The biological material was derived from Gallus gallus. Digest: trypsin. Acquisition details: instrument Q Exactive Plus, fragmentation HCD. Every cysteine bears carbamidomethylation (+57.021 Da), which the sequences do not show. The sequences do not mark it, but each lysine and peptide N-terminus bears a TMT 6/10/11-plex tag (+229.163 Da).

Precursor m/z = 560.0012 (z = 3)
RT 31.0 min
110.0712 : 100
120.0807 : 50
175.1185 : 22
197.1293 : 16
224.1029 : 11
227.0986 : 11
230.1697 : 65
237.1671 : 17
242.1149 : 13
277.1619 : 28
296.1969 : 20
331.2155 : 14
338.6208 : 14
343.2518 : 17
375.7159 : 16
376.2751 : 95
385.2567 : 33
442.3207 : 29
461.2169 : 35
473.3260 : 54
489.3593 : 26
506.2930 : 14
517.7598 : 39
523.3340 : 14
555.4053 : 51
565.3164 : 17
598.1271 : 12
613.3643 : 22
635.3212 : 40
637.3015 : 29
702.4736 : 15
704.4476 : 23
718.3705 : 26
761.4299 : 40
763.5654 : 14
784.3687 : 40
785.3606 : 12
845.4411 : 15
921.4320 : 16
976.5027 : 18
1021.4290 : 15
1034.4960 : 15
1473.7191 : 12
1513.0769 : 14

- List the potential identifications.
  IVIFPEHLDIPR
Assignment confidence: 0.99

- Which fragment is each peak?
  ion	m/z
immonium H	110.0712
tag ion	230.1697
b3	555.4053
immonium F	120.0807
y3	385.2567
b2	442.3207
y5	613.3643
y1	175.1185
b1	343.2518
y6++	375.7159
b4	702.4736